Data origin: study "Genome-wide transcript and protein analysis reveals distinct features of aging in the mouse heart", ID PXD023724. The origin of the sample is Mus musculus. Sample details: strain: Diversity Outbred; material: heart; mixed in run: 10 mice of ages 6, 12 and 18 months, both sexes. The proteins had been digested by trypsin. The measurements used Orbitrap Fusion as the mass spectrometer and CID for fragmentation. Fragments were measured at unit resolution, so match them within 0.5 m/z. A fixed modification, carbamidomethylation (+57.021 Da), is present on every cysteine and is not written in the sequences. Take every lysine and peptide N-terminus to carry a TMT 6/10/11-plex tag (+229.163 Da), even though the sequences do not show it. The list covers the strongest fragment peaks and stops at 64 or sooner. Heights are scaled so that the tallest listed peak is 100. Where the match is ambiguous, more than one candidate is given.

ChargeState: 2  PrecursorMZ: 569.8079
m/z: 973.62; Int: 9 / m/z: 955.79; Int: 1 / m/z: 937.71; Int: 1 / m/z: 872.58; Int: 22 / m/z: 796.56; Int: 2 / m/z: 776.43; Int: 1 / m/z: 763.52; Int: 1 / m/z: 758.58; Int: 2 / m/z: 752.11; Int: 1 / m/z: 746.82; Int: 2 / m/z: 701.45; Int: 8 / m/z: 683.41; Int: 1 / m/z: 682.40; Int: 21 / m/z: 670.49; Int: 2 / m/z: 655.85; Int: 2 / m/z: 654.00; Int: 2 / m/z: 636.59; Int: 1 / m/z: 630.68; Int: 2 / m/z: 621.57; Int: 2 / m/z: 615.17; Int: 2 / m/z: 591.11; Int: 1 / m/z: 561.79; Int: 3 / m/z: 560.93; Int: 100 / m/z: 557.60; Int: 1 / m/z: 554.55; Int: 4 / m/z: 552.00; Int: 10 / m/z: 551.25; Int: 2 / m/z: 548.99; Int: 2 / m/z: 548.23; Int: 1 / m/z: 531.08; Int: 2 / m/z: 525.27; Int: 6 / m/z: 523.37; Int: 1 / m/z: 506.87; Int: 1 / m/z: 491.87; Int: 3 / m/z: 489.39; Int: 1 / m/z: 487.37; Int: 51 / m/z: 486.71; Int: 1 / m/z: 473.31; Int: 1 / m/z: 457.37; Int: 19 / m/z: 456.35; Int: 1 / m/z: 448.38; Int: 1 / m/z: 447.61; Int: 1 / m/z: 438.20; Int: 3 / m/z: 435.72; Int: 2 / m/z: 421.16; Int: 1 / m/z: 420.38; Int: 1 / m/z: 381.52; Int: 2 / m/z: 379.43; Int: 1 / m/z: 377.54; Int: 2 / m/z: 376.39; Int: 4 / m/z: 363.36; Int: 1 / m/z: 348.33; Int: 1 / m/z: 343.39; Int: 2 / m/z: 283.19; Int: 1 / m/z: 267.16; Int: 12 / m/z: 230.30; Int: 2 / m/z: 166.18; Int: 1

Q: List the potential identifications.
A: LNPFGNTF [secure]

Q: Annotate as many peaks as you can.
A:
267.16 y2
343.39 b1
438.20 y4
457.37 b2
554.55 b3
560.93 prec-H2O^2
682.40 y6
701.45 b4
872.58 b6
973.62 b7

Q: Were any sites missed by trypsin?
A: Missed cleavages: none.

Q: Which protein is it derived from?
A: EH domain-containing protein 2 (Ehd2, Q8BH64), residues 125 to 132.

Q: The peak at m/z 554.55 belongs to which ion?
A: The signal at m/z 554.55 is annotated b3: the first 3 residues (LNP), charge 1+.